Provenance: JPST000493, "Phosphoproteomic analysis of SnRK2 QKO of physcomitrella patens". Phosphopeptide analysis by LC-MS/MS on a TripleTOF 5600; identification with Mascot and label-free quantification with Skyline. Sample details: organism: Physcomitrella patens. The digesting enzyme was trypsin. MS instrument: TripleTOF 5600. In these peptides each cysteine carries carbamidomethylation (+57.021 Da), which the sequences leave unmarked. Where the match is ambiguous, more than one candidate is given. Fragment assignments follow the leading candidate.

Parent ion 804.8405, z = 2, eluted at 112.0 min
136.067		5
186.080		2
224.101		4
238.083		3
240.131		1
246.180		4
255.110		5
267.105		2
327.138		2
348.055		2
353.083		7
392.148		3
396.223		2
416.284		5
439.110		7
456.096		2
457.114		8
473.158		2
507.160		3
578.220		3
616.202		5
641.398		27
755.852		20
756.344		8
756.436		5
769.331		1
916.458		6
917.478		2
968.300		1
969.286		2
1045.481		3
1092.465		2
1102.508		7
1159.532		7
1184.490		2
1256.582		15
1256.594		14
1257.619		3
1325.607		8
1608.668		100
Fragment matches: y2 +VK 246.18 | y4 +GL 416.28 | y6 +PQ 641.40 | y7 +D 756.44 | y8 +C 916.46 | y9 +E 1045.48 | y10 +G 1102.51 | y11 +G 1159.53 | y12 +P 1256.59 | b3 +NAS(+79.97) 353.08 | b5 +PG 507.16 | b9 968.30 | y13-H3PO4 1325.61 | b3-H3PO4 255.11 | precursor-H3PO4 2+ 755.85 | precursor 1608.67 | internal PQGL 396.22 | internal PGGECD 616.20
Plausible peptides:
  NAS(+79.97)PGGECDPQGLVK, secure
Mods: phosphorylation on S3 | Theoretical neutral mass: 1607.6651 Da | Share of listed intensity explained: 73% | Bond coverage: 9 of 14 | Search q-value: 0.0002 | Stretches of unproven order: N1-S3, P10-Q11, G12-L13, V14-K15